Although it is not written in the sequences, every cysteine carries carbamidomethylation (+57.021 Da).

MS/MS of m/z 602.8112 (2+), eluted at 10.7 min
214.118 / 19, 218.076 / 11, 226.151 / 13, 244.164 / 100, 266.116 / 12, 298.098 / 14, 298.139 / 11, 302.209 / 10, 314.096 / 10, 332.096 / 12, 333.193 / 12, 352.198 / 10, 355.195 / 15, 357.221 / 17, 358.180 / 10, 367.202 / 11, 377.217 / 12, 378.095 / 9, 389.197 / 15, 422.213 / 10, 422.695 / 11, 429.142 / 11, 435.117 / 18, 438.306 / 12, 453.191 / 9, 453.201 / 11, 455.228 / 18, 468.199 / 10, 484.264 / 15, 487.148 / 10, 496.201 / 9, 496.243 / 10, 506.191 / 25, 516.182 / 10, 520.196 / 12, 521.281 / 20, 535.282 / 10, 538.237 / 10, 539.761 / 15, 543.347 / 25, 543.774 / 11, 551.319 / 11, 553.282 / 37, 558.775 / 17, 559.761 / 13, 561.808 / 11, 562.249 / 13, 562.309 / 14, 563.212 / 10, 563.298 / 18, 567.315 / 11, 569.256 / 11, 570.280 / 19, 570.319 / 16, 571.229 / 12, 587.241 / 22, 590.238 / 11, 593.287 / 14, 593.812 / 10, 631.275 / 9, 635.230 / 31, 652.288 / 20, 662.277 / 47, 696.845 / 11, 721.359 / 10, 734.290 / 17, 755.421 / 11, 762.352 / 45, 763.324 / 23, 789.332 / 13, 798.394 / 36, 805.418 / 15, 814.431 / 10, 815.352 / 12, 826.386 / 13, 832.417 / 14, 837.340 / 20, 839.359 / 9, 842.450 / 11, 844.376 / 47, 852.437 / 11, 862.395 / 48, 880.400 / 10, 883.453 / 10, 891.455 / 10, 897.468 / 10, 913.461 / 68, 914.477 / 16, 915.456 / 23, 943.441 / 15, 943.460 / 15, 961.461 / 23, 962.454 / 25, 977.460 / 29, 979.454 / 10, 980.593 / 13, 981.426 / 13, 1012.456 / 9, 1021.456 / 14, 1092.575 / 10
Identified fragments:
y2 244.164
int. DM(+15.99)D 378.095
b8-H2O²⁺ 422.695
int. GDM(+15.99)D 435.117
y10-CH4SO²⁺ 521.281
y5 543.347
y10²⁺ 553.282
precursor-H2O²⁺ 593.812
b6 662.277
b8-CH4SO 798.394
y7 805.418
b8-H2O 844.376
b8 862.395
b9-CH4SO 897.468
y9-CH4SO 913.461
b9-H2O 943.460
b9 961.461
y9 977.460
Rank 1: VKGDM(+15.99)DVTVPK (near certain, 99%)
Modified residues: oxidation on M5
Chemical formula: C51H89N13O18S
Theoretical neutral mass: 1203.6169 Da
Precursor error: -7.5 ppm
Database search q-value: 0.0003
Measured neutral mass: 1203.608 Da

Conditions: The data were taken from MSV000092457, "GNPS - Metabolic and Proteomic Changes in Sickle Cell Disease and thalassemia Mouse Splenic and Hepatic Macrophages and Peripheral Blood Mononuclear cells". This one is from Mus musculus. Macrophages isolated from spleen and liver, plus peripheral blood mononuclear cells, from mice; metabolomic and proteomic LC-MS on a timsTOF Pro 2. Sample conditions: material: spleen macrophages; health: beta-thalassemia; genotype: Hbbth3/+ (heterozygous beta1/beta2 globin deletion). The peptides result from digestion with trypsin. Tandem mass spectra were obtained on timsTOF Pro 2.